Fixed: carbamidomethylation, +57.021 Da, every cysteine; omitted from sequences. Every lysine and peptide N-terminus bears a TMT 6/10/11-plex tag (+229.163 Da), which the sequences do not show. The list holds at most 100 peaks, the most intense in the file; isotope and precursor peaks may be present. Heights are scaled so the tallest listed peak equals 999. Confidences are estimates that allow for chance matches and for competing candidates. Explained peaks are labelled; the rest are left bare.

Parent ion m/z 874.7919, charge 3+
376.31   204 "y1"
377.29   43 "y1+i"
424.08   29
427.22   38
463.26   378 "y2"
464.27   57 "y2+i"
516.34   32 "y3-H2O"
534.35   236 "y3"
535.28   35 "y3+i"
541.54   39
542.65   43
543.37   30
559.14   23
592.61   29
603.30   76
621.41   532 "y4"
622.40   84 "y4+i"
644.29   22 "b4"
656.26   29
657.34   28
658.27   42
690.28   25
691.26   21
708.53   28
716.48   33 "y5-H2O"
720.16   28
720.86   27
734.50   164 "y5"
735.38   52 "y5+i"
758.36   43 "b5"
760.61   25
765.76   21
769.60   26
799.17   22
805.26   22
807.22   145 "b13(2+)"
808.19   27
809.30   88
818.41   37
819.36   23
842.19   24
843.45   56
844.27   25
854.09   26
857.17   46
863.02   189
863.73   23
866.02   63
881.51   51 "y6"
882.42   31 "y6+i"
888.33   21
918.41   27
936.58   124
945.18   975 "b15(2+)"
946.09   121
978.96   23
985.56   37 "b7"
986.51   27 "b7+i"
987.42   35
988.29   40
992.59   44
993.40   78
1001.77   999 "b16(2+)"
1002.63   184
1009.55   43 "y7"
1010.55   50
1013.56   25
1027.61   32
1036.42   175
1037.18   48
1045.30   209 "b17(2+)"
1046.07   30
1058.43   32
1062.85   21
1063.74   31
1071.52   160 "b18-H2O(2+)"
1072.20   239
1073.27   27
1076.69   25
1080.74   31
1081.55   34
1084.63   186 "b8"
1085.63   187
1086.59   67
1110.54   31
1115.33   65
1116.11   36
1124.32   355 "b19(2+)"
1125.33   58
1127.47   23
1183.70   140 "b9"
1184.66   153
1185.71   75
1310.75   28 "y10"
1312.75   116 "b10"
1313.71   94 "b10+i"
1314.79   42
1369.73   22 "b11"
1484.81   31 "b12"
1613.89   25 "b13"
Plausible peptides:
* LGEDNINVVEGN(deam)EQFISASK [0.85]
* LGEDNIN(deam)VVEGNEQFISASK [0.10]
Too few site-determining ions to place the modification firmly.
Calculated monoisotopic mass: 2621.3590 Da; Mass error: -2.0 ppm; Cleavages seen: 15 of 19; Taxon: Bos taurus; Order taken from the database: L1-D4, I6-N7

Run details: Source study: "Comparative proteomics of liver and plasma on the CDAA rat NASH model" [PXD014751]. Taxon: Rattus norvegicus. Sample conditions: strain: Han Wistar (RjHan:WI); time: 12 weeks on diet; diet: CDAA and CSAA animals mixed in one TMT plex. The proteins had been digested by trypsin. Fragmentation was carried out by CID, with Orbitrap Fusion Lumos as the instrument. Fragments were measured at unit resolution, so match them within 0.5 m/z.